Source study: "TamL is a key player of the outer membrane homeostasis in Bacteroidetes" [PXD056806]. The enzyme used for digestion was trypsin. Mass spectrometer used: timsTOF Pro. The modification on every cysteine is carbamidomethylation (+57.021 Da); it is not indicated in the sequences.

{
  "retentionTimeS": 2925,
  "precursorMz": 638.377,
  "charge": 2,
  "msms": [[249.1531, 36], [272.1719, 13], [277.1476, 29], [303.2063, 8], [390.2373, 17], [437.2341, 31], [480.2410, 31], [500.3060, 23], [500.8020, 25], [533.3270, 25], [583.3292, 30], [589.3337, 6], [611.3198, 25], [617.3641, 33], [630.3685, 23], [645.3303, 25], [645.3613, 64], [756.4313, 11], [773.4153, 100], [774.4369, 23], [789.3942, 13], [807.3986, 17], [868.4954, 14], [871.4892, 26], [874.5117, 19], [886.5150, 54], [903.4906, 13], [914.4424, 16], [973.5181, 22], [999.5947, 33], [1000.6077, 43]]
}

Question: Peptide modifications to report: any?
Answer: Modifications to report: none.

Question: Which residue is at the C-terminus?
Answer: K, that is, lysine.

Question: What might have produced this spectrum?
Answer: LYIIQNIDRK
Confidence: very high, 99%

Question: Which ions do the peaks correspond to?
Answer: 390.24 b3, 500.31 y8^2+, 645.36 y5, 773.42 y6, 868.50 y7-H2O, 886.52 y7, 973.52 b8, 999.59 y8

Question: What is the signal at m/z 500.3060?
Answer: That peak, m/z 500.3060, is y8^2+: the last 8 residues (IIQNIDRK), charge 2+.

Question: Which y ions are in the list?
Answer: y5, y6, y7 and y8.

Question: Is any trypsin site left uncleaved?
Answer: Total missed: 1 (after R9).